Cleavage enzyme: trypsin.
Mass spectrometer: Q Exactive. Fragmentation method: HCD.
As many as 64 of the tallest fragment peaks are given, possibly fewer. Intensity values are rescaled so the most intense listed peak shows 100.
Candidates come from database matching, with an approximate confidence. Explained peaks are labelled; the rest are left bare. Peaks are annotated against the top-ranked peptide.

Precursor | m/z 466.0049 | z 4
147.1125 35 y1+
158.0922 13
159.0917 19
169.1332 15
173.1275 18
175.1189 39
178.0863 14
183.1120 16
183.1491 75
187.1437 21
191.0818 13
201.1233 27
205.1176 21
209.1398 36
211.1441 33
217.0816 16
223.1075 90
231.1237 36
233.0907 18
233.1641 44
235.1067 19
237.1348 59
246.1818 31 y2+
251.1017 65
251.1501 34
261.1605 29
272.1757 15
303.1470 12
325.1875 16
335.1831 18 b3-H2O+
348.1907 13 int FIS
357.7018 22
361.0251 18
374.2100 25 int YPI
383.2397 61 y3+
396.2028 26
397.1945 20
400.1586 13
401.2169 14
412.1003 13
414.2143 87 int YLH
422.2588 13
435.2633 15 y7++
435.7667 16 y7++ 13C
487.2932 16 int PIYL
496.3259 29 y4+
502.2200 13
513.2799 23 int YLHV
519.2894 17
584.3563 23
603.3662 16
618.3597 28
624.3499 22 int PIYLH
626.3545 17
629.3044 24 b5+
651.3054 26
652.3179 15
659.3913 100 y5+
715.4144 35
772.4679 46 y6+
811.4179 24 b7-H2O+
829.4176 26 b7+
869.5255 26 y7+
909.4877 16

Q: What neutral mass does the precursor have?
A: Neutral mass: 1859.990 Da; formula: (m/z − 1.00728) × 4.

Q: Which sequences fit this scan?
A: KHSEFISYPIYLHVK
Match confidence: 99%

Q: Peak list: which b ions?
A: b5 and b7.

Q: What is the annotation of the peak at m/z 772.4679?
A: m/z: 772.4679 | Ion: y6+ | Description: the last 6 residues (IYLHVK), charge 1+

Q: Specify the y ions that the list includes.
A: y1, y2, y3, y4, y5, y6 and y7.

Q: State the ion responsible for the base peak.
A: Assignment for m/z 659.3913: y5+, i.e. the last 5 residues (YLHVK), charge 1+.